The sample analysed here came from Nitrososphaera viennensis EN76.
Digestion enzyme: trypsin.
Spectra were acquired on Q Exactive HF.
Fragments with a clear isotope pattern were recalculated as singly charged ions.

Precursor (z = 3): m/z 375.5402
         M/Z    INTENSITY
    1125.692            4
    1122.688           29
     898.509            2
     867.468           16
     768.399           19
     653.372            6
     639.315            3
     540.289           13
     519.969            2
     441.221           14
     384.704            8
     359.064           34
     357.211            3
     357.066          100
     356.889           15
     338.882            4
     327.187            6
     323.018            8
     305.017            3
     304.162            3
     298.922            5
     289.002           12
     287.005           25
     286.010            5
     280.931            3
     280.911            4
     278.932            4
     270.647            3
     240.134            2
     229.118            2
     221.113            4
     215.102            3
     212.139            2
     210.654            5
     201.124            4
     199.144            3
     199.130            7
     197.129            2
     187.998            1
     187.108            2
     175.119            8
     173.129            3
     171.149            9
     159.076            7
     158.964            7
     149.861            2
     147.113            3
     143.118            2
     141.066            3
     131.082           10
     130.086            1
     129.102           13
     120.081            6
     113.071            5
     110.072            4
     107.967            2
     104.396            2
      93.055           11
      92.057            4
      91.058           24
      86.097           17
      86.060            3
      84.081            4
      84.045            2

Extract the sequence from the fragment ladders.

Precursor m/z 375.5402, charge 3+, neutral mass 1123.599 Da.

With water plus a proton (19.018) as the starting point, the y ladder from the C-terminus reads:
y1 175.119: +156.101 = R
y2 304.162: +129.043 = E
y3 441.221: +137.059 = H
y4 540.289: +99.068 = V
y5 653.372: +113.083 = L/I
y6 768.399: +115.027 = D
y7 867.468: +99.069 = V
From the last y ion up to MH+: 257.14 = a gap (could be E + K, or R + T, in either order)

b series, N-terminal residue first, counted from a proton (1.007):
b2 159.076: +158.069 = a gap (could be A + S, or G + T, in either order)
b4 357.211: +198.135 = perhaps V + V

Across the two ladders, b 159.076 to the complement of y 867.468: 99.07 = V

Putting the steps together: [158.069 Da]VVDLVHER. This is not a full sequence. Any L could be I.

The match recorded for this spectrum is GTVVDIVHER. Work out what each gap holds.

158.069 = GT (calculated 158.069)
Whole peptide: calculated 1123.599 Da, measured 1123.599.

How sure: high
Fragment matches:
- y1, 175.119
- y2, 304.162
- y3, 441.221
- y3^2, 221.113
- y4, 540.289
- y4^2, 270.647
- y5, 653.372
- y5^2, 327.187
- y6, 768.399
- y6^2, 384.704
- y7, 867.468
- b2, 159.076
- b4, 357.211
- b2-H2O, 141.066
- b3-H2O, 240.134
- a2, 131.082
- imm(E-H2O), 84.045
- imm(L/I), 86.097
- imm(H), 110.072